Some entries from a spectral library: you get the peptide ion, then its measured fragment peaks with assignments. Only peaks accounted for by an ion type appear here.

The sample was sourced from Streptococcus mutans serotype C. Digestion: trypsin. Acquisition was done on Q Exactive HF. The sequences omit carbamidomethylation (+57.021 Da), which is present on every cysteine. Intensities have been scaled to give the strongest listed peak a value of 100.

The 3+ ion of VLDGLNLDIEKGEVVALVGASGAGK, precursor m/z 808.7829
185.165	100	a(2)
213.160	32	b(2)
286.138	13	int(LDG)
332.192	11	y(4)
419.223	28	y(5)
490.258	9	y(6)
547.286	84	y(7)
646.345	46	y(8)
759.437	24	y(9)
830.467	43	y(10)
929.537	30	y(11)
964.011	11	y(20)^2+
1214.653	37	y(14)
1699.929	9	y(18)
Certainty: near certain, 99%

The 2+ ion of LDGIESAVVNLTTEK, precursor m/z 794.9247
129.102	18	y(1)-18
130.086	7	y(1)-17
143.118	41	int(GI-28)
147.113	8	y(1)
171.113	25	int(GI)
201.123	20	a(2)
229.118	33	b(2)
243.135	9	int(IE)
258.145	27	a(3)
268.131	6	b(3)-18
286.139	100	b(3)
371.228	40	a(4)
377.202	10	y(3)
399.224	6	b(4)
478.252	21	y(4)
705.376	32	y(6)
804.447	52	y(7)
903.520	41	y(8)
974.543	31	y(9)
1061.579	66	y(10)
1172.615	10	y(11)-18
1190.626	71	y(11)
1360.738	10	y(13)
Certainty: near certain, 99%

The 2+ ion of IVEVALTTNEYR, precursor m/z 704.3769
102.055	1	immonium E
136.075	3	immonium Y
171.112	2	int(VA)
175.119	12	y(1)
185.164	88	a(2)
201.123	17	int(VE-28)
211.107	3	int(VE-18)
213.159	69	b(2)
216.097	3	int(TN)
229.118	23	int(VE)
282.145	4	int(EVA-18)
284.196	5	int(VAL)
300.155	10	int(EVA)
314.208	3	a(3)
321.154	3	y(2)-17
324.190	1	b(3)-18
328.186	10	int(VEV)
338.181	21	y(2)
342.201	44	b(3)
385.244	3	int(VALT)
399.222	9	int(VEVA)
441.268	6	b(4)
446.187	2	int(TTNE)
467.223	3	y(3)
484.311	4	a(5)
512.308	7	b(5)
564.237	3	y(4)-17
581.267	8	y(4)
682.315	27	y(5)
765.350	2	y(6)-18
766.338	2	y(6)-17
783.362	69	y(6)
878.432	4	y(7)-18
879.422	2	y(7)-17
896.445	63	y(7)
949.465	5	y(8)-18
950.456	4	y(8)-17
967.482	100	y(8)
1048.534	2	y(9)-18
1066.551	42	y(9)
1177.585	9	y(10)-18
1178.574	7	y(10)-17
1195.593	71	y(10)
1294.667	8	y(11)
Certainty: near certain, 99%

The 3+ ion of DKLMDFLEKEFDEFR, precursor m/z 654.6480
226.118	74	y(3)^2+
322.186	26	y(2)
360.159	16	int(LMD)
451.229	29	y(3)
713.325	73	y(5)
842.368	100	y(6)
970.459	56	y(7)
1099.499	56	y(8)
Certainty: near certain, 99%